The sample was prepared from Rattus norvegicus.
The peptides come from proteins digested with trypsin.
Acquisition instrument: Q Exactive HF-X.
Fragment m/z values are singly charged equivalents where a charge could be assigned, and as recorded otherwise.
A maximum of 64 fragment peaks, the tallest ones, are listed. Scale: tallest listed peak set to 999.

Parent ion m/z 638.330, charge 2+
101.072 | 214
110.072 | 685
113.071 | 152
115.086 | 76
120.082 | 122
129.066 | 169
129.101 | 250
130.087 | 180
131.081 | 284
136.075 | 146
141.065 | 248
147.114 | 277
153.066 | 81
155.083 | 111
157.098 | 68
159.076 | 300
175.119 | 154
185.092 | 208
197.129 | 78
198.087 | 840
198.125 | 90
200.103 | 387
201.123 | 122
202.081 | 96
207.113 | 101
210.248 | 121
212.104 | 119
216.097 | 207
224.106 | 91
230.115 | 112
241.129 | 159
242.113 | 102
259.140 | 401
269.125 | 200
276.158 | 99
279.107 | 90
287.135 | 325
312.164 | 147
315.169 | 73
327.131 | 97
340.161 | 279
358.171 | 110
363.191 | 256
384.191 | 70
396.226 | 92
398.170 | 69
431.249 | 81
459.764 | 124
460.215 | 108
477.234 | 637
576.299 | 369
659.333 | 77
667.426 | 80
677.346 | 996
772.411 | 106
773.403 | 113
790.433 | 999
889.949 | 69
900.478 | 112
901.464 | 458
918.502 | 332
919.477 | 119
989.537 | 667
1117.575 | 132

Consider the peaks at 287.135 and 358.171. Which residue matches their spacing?
The step is 71.036; alanine (A) has residue mass 71.037 and matches it.

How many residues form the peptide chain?
Length: 13 residues.

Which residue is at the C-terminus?
The residue is lysine (K).

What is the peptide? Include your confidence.
1) GTGAAQLTVNSEK - 99%

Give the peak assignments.
101.072 = imm Q; 129.066 = internal GA; 129.101 = y1-H2O; 130.087 = y1-NH3; 131.081 = a2; 141.065 = b2-H2O; 147.114 = y1; 159.076 = b2; 198.087 = b3-H2O; 200.103 = internal AQ; 201.123 = internal TV; 202.081 = internal NS; 212.104 = internal TGA-H2O; 216.097 = b3; 230.115 = internal TGA; 259.140 = a4; 269.125 = b4-H2O; 276.158 = y2; 287.135 = b4; 315.169 = internal TVN; 340.161 = b5-H2O; 358.171 = b5; 363.191 = y3; 477.234 = y4; 576.299 = y5; 659.333 = y6-H2O; 677.346 = y6; 772.411 = y7-H2O; 773.403 = y7-NH3; 790.433 = y7; 900.478 = y8-H2O; 901.464 = y8-NH3; 918.502 = y8; 989.537 = y9; 1117.575 = y11